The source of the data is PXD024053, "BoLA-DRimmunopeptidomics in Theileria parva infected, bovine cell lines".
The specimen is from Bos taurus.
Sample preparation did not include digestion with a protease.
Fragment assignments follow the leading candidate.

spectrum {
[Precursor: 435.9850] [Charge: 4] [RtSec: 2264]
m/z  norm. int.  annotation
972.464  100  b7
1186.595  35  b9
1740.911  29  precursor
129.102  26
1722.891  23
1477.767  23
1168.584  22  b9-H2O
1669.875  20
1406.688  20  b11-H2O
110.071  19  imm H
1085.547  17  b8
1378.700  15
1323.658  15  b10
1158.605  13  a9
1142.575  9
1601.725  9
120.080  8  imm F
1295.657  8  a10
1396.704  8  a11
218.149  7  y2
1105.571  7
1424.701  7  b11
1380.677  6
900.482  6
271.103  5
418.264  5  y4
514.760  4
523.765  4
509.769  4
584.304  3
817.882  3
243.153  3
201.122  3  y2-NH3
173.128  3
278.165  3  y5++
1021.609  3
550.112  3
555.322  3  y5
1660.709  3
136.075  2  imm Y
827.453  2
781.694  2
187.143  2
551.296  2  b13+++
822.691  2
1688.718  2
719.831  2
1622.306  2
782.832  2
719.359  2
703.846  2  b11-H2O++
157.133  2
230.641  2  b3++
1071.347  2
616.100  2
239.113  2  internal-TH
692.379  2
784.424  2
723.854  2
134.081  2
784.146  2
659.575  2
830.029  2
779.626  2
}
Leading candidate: FRRYSFDITHTVKA (confidence 99%)
Chemical formula: C80H121N23O21
Calculated monoisotopic mass: 1739.9107 Da
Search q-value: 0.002
Neutral mass: 1739.911 Da
Order not shown by the fragments: F1-R3, Y4-D7